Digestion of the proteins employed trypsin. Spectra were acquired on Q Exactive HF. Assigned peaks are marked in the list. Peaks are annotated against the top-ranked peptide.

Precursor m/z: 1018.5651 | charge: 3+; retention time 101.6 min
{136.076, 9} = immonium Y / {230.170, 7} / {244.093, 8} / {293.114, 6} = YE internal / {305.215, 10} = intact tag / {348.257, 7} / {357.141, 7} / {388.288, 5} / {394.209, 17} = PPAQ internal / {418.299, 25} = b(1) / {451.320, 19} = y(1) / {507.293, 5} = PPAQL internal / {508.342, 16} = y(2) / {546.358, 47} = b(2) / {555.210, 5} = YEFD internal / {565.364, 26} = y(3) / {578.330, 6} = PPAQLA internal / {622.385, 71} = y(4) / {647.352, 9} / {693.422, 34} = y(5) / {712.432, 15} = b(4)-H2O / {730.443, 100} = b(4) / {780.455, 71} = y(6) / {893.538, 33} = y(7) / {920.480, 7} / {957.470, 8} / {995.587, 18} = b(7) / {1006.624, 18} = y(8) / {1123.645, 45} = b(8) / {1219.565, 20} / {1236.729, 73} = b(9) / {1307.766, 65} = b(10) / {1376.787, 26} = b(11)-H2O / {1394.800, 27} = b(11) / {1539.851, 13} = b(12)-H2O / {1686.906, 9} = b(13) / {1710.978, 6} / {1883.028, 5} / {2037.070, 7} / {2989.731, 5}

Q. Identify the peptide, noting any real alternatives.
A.
1) [TMTpro]-IQPSPPAQLASYEFDVLISAGGGK[TMTpro] (confidence 0.99)